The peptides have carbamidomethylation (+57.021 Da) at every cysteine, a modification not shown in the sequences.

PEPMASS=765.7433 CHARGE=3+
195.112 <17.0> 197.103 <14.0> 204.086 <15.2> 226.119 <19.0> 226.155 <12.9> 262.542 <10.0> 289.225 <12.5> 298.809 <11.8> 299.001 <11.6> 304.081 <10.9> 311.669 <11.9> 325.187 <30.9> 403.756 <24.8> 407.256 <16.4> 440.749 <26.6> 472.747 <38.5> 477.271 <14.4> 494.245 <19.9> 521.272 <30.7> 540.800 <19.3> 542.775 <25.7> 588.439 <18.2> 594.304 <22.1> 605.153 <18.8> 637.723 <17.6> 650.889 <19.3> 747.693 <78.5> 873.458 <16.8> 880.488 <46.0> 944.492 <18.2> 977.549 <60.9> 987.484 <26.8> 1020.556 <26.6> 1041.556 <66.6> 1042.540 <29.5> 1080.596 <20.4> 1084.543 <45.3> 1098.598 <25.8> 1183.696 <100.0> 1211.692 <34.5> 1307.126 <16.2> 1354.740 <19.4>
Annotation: y8 987.484, y8^2+ 494.245, y9 +P 1084.543, y9^2+ 542.775, y18^2+ 1041.556, b10 1098.598, b11 +I 1211.692, b16^2+ 880.488, b2-17 197.103, b10-18 1080.596, b10-18^2+ 540.800, a11 1183.696, internal-PQV 325.187, internal-VYTI 477.271
Potential peptides:
1. GRPKAPQVYTIPPPKEQM[Oxidation]AK[Carbamyl] | 25%
2. GRPKAPQVYTIPPPK[Carbamyl]EQM[Oxidation]AK | 10%
These differ only in where the modification sits.

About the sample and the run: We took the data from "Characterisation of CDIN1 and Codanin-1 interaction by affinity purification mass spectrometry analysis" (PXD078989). In terms of species, the sample is from Homo sapiens. Recorded for this sample: strain: HUDEP-2. Peptides were produced with trypsin as the protease. Mass spectrometer: Q Exactive. Fragmentation method: HCD.